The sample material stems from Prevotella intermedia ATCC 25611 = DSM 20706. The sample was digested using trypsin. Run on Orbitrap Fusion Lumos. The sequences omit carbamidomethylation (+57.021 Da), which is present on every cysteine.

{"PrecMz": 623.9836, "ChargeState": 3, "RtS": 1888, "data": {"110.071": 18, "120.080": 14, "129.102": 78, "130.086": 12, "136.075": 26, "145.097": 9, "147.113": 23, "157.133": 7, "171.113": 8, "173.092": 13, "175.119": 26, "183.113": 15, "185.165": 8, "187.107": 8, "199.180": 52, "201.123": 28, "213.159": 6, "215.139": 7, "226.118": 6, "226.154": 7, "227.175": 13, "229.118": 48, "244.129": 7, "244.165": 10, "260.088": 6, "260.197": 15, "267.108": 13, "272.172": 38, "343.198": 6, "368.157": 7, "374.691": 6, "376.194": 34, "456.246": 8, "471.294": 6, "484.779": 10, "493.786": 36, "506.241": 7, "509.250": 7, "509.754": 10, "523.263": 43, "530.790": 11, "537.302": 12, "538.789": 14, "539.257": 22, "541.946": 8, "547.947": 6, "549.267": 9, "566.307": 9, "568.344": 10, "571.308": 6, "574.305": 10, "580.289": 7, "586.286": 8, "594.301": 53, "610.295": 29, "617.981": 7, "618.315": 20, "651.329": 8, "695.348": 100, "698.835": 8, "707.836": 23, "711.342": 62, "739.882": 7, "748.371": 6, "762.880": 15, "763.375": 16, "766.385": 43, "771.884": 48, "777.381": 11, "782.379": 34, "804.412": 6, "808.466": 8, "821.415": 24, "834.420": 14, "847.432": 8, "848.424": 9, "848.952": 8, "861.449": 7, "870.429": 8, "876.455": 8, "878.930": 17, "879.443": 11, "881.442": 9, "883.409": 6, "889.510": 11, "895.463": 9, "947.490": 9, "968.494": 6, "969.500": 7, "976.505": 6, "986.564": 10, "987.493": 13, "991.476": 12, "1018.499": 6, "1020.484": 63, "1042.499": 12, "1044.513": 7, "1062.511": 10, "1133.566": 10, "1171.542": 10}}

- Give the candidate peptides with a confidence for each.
  LDVKDKEM(diox)LATAFSNR [0.90]

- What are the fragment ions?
  F immonium at 120.08; internal-AT-CO at 145.10; internal-AT at 173.09; y1 at 175.12; a2 at 201.12; b2 at 229.12; internal-KD at 244.13; internal-DVK at 343.20; y7-H2O^2+ at 374.69; y3 at 376.19; internal-VKDK at 471.29; y4-NH3 at 506.24; y4 at 523.26; y14^3+ at 547.95; b5 at 571.31; y15^3+ at 586.29; y5 at 594.30; precursor-H2O^3+ at 617.98; precursor-NH3^3+ at 618.32; y6 at 695.35; y12-H2O^2+ at 698.84; y12^2+ at 707.84; y7-H2O at 748.37; y13-H2O^2+ at 762.88; y13-NH3^2+ at 763.38; y7 at 766.39; y13^2+ at 771.88; y14^2+ at 821.42; b15^2+ at 848.42; y15^2+ at 878.93; b8 at 991.48; y9 at 1042.50; y10 at 1171.54